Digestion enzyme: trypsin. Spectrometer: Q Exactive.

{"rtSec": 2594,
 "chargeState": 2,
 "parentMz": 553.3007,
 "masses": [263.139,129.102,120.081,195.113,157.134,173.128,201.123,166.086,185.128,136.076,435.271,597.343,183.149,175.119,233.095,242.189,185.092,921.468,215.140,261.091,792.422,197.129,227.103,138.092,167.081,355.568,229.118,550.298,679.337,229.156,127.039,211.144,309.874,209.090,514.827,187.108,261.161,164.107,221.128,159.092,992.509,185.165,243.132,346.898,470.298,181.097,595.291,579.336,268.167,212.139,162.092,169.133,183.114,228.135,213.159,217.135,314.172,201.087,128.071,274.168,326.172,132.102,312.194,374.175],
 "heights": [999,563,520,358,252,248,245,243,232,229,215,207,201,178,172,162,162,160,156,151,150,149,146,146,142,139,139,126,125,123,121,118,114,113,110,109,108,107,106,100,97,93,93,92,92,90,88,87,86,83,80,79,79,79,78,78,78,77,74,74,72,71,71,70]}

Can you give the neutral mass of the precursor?
The calculation (m/z − 1.00728) × 2 returns 1104.587 Da.

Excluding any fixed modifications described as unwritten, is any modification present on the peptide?
No, nothing to report.

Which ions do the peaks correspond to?
  120.081 immonium F
  157.134 a2+
  175.119 y1+
  185.128 b2+
  314.172 b3+
  435.271 y3+
  550.298 y4+
  679.337 y5+
  792.422 y6+
  921.468 y7+
  992.509 y8+

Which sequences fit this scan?
1. LAELEDFLR (confident)

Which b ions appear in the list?
b2 and b3.

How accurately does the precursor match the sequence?
The expected m/z is 553.2980, making the error +4.8 ppm.

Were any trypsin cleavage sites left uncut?
Missed sites: 0.